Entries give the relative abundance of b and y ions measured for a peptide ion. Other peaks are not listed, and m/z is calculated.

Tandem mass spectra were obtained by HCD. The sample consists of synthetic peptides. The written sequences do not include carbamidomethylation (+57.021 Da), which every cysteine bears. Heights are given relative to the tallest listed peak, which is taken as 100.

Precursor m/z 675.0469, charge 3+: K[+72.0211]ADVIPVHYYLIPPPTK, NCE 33
147.113 9 y1+
248.160 3 y2+
272.160 16 b2+
345.213 11 y3+
387.187 29 b3+
442.266 39 y4+
466.764 9 b8++
486.256 10 b4+
539.319 100 y5+
548.295 6 b9++
599.340 7 b5+
614.840 13 y10++
629.827 5 b10++
652.403 6 y6+
686.369 4 b11++
712.900 17 y12++
765.487 3 y7+
769.443 4 y13++
795.461 3 b7+
876.490 5 y15++
888.490 2 b15++
912.009 3 y16++
928.550 10 y8+
1091.614 8 y9+
1228.672 5 y10+
1258.647 2 b10+
1327.741 2 y11+
1371.731 3 b11+
1424.794 7 y12+

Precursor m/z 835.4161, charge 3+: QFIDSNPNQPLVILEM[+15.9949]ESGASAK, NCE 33
147.113 100 y1+
218.150 19 y2+
276.134 31 b2+
305.182 25 y3+
376.219 11 y4+
389.218 26 b3+
433.241 32 y5+
520.273 38 y6+
649.315 18 y7+
705.320 40 b6+
796.351 30 y8+
916.416 18 b8+
925.393 57 y9+
1038.477 41 y10+
1044.474 34 b9+
1151.561 55 y11+
1250.630 23 y12+
1460.766 19 y14+

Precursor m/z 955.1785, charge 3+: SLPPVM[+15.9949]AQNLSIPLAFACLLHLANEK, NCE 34
147.113 39 y1+
201.123 37 b2+
231.121 27 y4++
298.176 18 b3+
356.193 24 y6++
390.198 23 y3+
461.235 53 y4+
574.320 37 y5+
711.378 47 y6+
824.462 43 y7+
937.547 41 y8+
954.471 73 b9+
1067.555 100 b10+
1154.587 22 b11+
1168.614 28 y10+

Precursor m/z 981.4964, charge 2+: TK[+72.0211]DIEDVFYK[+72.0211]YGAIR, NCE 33
175.119 23 y1+
288.203 6 y2+
302.171 47 b2+
359.240 5 y3+
416.262 23 y4+
417.198 100 b3+
530.282 8 b4+
579.325 26 y5+
659.325 4 b5+
774.352 7 b6+
779.441 25 y6+
873.420 3 b7+
942.504 41 y7+
1089.573 79 y8+
1188.641 38 y9+
1303.668 45 y10+
1432.711 54 y11+
1545.795 23 y12+
1660.822 42 y13+

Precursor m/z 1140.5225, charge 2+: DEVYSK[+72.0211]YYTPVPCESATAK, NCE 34
147.113 12 y1+
218.150 9 y2+
245.077 100 b2+
319.198 11 y3+
344.145 78 b3+
390.235 10 y4+
477.267 24 y5+
507.209 13 b4+
594.241 5 b5+
606.309 14 y6+
794.357 7 b6+

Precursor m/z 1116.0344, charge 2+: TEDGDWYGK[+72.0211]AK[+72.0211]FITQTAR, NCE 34
175.119 79 y1+
346.124 13 b3+
576.310 47 y5+
836.462 55 y7+
1036.579 38 y8+
1107.616 47 y9+
1364.753 100 y11+
1527.817 56 y12+